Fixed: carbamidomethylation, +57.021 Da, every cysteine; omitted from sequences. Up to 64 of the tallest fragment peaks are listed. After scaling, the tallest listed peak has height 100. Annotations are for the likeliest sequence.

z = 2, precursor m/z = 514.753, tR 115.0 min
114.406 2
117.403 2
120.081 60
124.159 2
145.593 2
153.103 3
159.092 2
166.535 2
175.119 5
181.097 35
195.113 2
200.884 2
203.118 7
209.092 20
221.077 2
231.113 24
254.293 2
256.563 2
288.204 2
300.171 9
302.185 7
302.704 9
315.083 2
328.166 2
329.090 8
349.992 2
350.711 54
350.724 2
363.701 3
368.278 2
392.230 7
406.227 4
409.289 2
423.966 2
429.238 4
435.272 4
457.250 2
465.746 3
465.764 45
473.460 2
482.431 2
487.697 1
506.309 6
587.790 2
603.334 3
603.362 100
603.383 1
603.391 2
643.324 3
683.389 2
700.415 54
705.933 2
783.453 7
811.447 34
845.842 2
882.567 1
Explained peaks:
120.081	imm(F)
175.119	y1
195.113	internal PP
231.113	b2-H3PO4
288.204	y2
302.185	y5 2+
328.166	b3-H3PO4
329.090	b2
350.711	y6 2+
392.230	y7-H3PO4 2+
435.272	y3
465.764	parent-H3PO4 2+
506.309	y4
603.362	y5
643.324	b6-H3PO4
683.389	y6-NH3
700.415	y6
783.453	y7-H3PO4
Rank 1: FT[Phospho]PPAFIR, probability 99%
Molecular formula: C47H70N11O13P; Theoretical neutral mass: 1027.4892 Da; Share of listed intensity explained: 69%; Organism: Homo sapiens; Order not shown by the fragments: F1-T2

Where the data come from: The sample was obtained from Homo sapiens. Sample conditions: material: brain tissue, hippocampal formation; clinical group: Alzheimer's disease (Braak stage III-IV); extract: Fe(III)-IMAC phosphopeptide enrichment. Proteins were cut into peptides with trypsin. Data were collected with HCD fragmentation on Q Exactive HF.